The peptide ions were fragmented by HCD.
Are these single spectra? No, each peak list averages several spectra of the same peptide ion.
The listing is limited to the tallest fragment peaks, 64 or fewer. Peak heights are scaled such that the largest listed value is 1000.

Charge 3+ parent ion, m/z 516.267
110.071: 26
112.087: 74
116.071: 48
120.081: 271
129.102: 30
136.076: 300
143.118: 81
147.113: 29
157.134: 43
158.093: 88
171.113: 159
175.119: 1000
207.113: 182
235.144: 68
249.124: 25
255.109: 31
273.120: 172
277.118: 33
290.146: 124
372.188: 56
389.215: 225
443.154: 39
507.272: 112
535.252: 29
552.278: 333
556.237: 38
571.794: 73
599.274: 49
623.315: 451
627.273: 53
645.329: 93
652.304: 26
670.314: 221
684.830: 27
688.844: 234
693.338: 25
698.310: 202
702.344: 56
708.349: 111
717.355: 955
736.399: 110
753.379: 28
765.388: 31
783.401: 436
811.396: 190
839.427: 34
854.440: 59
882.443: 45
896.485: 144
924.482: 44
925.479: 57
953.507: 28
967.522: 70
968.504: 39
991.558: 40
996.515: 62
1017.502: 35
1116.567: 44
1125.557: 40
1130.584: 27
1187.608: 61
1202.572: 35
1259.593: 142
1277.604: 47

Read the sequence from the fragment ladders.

The precursor at m/z 516.267 with charge 3+ has a neutral mass of 1545.779 Da.

The y series is read from the C-terminus and starts from water plus a proton (19.018):
y1 175.119: +156.101 = R
y2 290.146: +115.027 = D
y3 389.215: +99.069 = V
y4 552.278: +163.063 = Y
y5 623.315: +71.037 = A
y6 736.399: +113.084 = L/I
y 991.558: +255.159 = a mass that would fit R + V
Last y ion to MH+: 555.23 = a gap (residues unknown)

b-ion ladder, read starting at the N-terminus, from a single proton (1.007):
b2 171.113: +170.106 = a mass that would fit A + V, or G + L/I
b 556.237: +385.124 = a gap (residues unknown)
b 627.273: +71.036 = A
b 698.310: +71.037 = A
b 811.396: +113.086 = L/I
b 924.482: +113.086 = L/I

From these steps alone: [170.106][385.124]AALLAYVDR. I and L are not distinguished.

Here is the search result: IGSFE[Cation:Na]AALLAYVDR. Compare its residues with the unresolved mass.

Gap 170.106 -> IG (170.106)
Gap 385.124 -> SFE[Cation:Na] (385.125)
The whole peptide comes to 1545.780 Da, against 1545.779 measured.

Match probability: 0.99
Fragment ions: immonium R-NH3 (112.087), immonium F (120.081), immonium Y (136.076), a2 (143.118), y1-NH3 (158.093), b2 (171.113), y1 (175.119), y2-NH3 (273.120), y2 (290.146), y3-NH3 (372.188), y3 (389.215), internal GSFE[Cation:Na] (443.154), y4-NH3 (535.252), y4 (552.278), b5 (556.237), y10++ (571.794), a6 (599.274), y5 (623.315), b6 (627.273), y11++ (645.329), a7 (670.314), y12++ (688.844), b7 (698.310), y13-H2O++ (708.349), y13++ (717.355), y6 (736.399), a8 (783.401), b8 (811.396), a9 (896.485), b9 (924.482), y9 (991.558), y10-NH3 (1125.557)